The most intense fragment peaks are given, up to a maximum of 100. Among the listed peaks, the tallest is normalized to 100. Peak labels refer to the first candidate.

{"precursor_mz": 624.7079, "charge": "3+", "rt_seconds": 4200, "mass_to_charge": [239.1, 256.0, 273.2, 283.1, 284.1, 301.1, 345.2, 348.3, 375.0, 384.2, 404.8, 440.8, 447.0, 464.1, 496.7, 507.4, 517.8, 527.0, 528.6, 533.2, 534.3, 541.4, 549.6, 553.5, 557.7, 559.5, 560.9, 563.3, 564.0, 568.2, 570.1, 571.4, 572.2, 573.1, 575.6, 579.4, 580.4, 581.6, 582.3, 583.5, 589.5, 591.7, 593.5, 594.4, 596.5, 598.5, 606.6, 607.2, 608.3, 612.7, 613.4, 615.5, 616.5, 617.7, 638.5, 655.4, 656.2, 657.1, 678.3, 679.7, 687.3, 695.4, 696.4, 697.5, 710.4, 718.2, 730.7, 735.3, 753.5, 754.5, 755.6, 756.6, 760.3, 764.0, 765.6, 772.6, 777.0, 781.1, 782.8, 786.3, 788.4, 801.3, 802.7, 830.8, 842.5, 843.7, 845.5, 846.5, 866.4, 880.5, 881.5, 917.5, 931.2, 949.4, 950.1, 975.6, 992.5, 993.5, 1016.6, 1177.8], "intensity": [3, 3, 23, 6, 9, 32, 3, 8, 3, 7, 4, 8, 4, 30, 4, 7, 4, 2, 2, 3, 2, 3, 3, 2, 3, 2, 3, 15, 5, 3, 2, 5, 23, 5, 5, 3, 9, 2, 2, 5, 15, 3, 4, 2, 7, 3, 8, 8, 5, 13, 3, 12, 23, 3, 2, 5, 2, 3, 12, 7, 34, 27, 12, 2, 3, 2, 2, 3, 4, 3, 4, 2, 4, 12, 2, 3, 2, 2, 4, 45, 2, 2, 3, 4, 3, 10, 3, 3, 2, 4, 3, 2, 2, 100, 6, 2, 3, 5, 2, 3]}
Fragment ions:
541.4 y5
598.5 y6
992.5 y10
596.5 b6
880.5 b9
589.5 y12++ or b12++
678.3 y7-NH3 or b7-NH3
Suggested sequence: VGKTPIVGQPSIPGGPVRL
Confidence: good
PTMs: none
Elemental formula: C85H146N24O23
Error: +1.4 ppm
Matched intensity: 6%
Bonds covered: 4 of 18
Source protein: Alpha-2-HS-glycoprotein (AHSG, P12763)
Taxon: Bos taurus
Observed mass: 1871.102 Da
Specificity: one end was not made by the enzyme
Order taken from the database: V1-I6, V7-Q9, P10-P13, G15-L19

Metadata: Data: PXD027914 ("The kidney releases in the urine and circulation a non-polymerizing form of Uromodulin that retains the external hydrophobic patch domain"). The sample derives from Homo sapiens. Conditions of this sample: method: Orbitrap Fusion Lumos, chymotrypsin digest, CID. Digestion: chymotrypsin. MS2 fragmentation method: CID. Fragment masses are of low resolution, good to about 0.5 m/z.